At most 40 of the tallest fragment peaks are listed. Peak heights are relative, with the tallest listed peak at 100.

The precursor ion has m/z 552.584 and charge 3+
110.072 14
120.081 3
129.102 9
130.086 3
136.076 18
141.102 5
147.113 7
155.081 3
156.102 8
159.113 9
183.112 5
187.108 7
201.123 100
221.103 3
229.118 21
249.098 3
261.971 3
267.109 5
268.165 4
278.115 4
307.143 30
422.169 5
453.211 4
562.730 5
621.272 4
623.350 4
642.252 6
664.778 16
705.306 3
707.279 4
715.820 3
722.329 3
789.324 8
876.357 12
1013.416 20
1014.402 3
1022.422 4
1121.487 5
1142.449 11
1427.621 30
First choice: DIVSVEHSFGYDC[Carbamidomethyl]K (firm, 99%)
Modified residues: carbamidomethylation on C13 | Chemical formula: C72H106N18O25S | Intensity explained: 85% | Source protein: AT05261p (CG31652, Q58CJ1) | Location: 27-40 | Protein's organism: Drosophila melanogaster | Order not shown by the fragments: D1-I2, G10-Y11
Peak assignments: 147.113 = y1; 307.143 = y2; 422.169 = y3; 642.252 = y5; 789.324 = y6; 876.357 = y7; 1013.416 = y8; 1142.449 = y9; 621.272 = y10++; 664.778 = y11++; 1427.621 = y12; 229.118 = b2; 129.102 = y1-H2O; 130.086 = y1-NH3; 562.730 = y9-H2O++; 705.306 = y12-H2O++; 201.123 = a2; 159.113 = internal-VS-CO; 187.108 = internal-VS; 249.098 = internal-EH-H2O; 267.109 = internal-EH; 453.211 = internal-SVEH; 110.072 = immonium H; 120.081 = immonium F; 136.076 = immonium Y

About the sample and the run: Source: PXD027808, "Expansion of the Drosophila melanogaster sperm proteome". The sample was taken from Drosophila melanogaster. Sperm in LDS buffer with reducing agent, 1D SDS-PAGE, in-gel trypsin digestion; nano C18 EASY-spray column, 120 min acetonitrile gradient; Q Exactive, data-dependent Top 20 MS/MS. Sample details: strain: w1118; material: sperm from seminal vesicles; time: 7 days old; medium: cornmeal medium. Peptides were produced with trypsin as the protease. The experiment used Q Exactive as its mass spectrometer.